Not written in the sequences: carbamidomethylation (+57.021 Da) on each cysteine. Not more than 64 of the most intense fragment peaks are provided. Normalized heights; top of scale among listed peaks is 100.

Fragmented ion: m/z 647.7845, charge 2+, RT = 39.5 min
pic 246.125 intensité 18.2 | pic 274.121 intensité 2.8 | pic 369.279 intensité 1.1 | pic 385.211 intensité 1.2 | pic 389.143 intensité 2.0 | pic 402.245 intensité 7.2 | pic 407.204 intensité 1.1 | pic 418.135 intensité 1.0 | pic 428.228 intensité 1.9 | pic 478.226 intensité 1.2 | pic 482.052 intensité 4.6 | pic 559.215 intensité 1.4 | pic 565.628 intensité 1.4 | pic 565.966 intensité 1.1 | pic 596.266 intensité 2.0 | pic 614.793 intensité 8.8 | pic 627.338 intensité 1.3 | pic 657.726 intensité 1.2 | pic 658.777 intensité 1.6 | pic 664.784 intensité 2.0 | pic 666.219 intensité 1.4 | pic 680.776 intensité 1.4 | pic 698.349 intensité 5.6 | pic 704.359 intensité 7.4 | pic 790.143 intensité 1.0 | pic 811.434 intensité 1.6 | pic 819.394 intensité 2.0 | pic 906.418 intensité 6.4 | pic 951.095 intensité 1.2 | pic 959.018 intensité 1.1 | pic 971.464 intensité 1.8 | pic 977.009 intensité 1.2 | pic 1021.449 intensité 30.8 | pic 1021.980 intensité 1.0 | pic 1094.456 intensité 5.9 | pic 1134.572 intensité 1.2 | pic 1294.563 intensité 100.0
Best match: CIDSDGTELER (prob. 0.90)
Modifications: only the fixed ones; Elemental formula: C50H83N15O23S; Precursor mass error: +2.9 ppm; Bond coverage: 4 of 10; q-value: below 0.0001; Taxon: Cuniculiplasma divulgatum
Explained peaks: [(704.359, "y6"), (819.394, "y7"), (906.418, "y8"), (1021.449, "y9"), (274.121, "b2"), (389.143, "b3"), (246.125, "a2"), (1294.563, "precursor")]

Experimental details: This one is from Cuniculiplasma divulgatum. The study asks how the acidophilic archaeon Cuniculiplasma divulgatum responds to a short cold shock. Triplicate exponential cultures grown at 37 °C were split; one half was placed at 0 °C for 3 h while the other half stayed at 37 °C, and intracellular proteomes were compared by label-free quantification. For digestion, trypsin was used.